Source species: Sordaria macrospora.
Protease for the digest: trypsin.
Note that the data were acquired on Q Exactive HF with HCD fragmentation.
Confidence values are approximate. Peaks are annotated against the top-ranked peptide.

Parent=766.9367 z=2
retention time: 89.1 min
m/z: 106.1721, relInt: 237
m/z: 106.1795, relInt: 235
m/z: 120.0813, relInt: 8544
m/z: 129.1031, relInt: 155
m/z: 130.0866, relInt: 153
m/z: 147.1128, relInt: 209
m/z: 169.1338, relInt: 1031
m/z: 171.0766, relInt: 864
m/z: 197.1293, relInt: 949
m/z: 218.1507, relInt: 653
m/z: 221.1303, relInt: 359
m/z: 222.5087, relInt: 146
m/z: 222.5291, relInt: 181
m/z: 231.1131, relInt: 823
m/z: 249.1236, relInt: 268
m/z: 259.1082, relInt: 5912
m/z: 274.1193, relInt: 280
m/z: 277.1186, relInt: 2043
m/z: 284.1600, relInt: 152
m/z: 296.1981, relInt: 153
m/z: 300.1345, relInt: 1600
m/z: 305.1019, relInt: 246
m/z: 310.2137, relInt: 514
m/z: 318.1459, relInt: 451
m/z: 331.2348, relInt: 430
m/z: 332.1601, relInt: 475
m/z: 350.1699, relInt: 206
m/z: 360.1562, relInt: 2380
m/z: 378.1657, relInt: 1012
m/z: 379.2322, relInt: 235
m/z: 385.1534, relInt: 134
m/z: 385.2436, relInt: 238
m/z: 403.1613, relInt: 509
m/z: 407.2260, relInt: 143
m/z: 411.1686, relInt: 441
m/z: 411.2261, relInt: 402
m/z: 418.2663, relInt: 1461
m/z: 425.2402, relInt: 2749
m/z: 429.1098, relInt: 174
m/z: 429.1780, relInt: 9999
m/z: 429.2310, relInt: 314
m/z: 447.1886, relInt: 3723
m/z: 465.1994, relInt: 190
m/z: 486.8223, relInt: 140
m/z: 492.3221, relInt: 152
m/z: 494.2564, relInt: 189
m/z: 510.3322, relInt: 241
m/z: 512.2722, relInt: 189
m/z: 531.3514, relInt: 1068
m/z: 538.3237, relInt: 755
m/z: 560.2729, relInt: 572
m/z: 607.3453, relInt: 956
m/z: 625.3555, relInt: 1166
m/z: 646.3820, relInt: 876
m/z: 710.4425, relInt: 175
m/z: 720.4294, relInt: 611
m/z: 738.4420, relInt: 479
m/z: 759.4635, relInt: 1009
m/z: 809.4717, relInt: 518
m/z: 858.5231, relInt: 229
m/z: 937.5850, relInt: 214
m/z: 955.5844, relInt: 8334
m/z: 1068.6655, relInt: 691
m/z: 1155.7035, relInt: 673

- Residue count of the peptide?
  Residue count: 14.

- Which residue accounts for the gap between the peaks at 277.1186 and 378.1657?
  That is a gap of 101.0471, so it matches threonine (T) (residue mass 101.0477).

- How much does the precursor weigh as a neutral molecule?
  From (m/z − 1.00728) × 2 we get 1531.859 Da.

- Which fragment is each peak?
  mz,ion
147.1128,y1 +K
218.1507,y2 +A
331.2348,y3 +L
418.2663,y4 +S
531.3514,y5 +L
646.3820,y6 +D
759.4635,y7 +L
858.5231,y8 +V
955.5844,y9 +P
1068.6655,y10 +I
1155.7035,y11 +S
277.1186,b2 +[+42.0106]-SF
378.1657,b3 +T
465.1994,b4 +S
129.1031,y1-H2O
130.0866,y1-NH3
259.1082,b2-H2O
360.1562,b3-H2O
447.1886,b4-H2O
560.2729,b5-H2O
249.1236,a2
350.1699,a3
169.1338,PV-CO internal
197.1293,PV internal
310.2137,IPV internal
385.2436,LSLA internal
425.2402,PVLD internal
538.3237,PVLDL internal
625.3555,PVLDLS internal
120.0813,imm F

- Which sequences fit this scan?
    [+42.0106]-SFTSIPVLDLSLAK (confidence 99%)

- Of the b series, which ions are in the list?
  b2, b3 and b4.

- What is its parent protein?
  Fe2OG dioxygenase domain-containing protein (SMACR_05760, A0A8S8ZJZ9), residues 2 to 15.

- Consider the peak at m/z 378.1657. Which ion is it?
  The m/z 378.1657 peak is b3, meaning the first 3 residues (SFT), charge 1+.

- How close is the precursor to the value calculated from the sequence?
  m/z (calc) = 766.9322; error = +5.9 ppm.